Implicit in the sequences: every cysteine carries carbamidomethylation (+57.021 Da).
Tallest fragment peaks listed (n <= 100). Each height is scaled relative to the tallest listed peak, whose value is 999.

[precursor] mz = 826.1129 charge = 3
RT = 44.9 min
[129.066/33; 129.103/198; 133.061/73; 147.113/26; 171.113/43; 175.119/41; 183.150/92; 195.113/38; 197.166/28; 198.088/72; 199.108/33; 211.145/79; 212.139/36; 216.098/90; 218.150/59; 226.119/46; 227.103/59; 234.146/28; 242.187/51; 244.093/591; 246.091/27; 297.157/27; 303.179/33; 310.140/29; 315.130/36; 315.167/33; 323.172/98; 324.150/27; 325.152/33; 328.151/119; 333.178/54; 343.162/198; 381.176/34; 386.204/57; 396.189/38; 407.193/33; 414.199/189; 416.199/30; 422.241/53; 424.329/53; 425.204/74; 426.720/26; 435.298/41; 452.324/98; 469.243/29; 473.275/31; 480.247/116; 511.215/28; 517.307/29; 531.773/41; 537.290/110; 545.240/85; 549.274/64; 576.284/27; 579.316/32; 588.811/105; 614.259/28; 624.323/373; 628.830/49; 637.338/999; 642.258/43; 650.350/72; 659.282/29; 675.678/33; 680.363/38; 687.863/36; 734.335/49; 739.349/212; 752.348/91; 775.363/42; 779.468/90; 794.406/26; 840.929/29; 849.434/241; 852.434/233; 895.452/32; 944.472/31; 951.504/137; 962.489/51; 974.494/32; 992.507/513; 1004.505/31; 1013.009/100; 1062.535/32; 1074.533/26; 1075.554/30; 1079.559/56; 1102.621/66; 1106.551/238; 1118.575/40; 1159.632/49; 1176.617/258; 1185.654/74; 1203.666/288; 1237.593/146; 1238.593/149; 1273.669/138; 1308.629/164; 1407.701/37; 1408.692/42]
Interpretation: KIPIPETPPQ(+0.98)TPPQVLDSPHQR [99%]
Mods: deamidation on Q10; Molecular formula: C111H178N30O34; Calculated mass: 2475.3122 Da; Mass error: +1.9 ppm; Matched intensity: 53%; From protein: Connector enhancer of kinase suppressor of ras 1 (CNKSR1, Q969H4); Taxon: Homo sapiens; Stretches of unproven order: K1-I2, P3-I4, P5-T7, P8-Q10, P19-H20
What each peak is: y11^2+ (637.34); y5 (624.32); b11 (1203.67); y10 (1176.62); y15^2+ (849.43); y7 (852.43); y6 (739.35); y11 (1273.67); y8 (951.50); PET internal (328.15); y4 (537.29); y10^2+ (588.81); y18^2+ (1013.01); b4 (452.32); PPQ internal (323.17); IP-CO internal (183.15); b7 (779.47); IP internal (211.15); PETP internal (425.20); b11-H2O (1185.65); PPQVLD internal (650.35); b10 (1102.62); PE internal (227.10); b4-NH3^2+ (218.15); y9 (1079.56); PPQV internal (422.24); a4 (424.33); b2 (242.19); y11-NH3^2+ (628.83); PQ internal (226.12); TP-CO internal (171.11); y1 (175.12); b4-NH3 (435.30); y9-NH3^2+ (531.77); PP internal (195.11); y12^2+ (687.86); TP internal (199.11); y2 (303.18); y9-NH3 (1062.54); y15-NH3^2+ (840.93); PET-H2O internal (310.14); y7^2+ (426.72)

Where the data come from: Species of origin: Homo sapiens. The proteins were cleaved with trypsin. MS2 fragmentation method: HCD.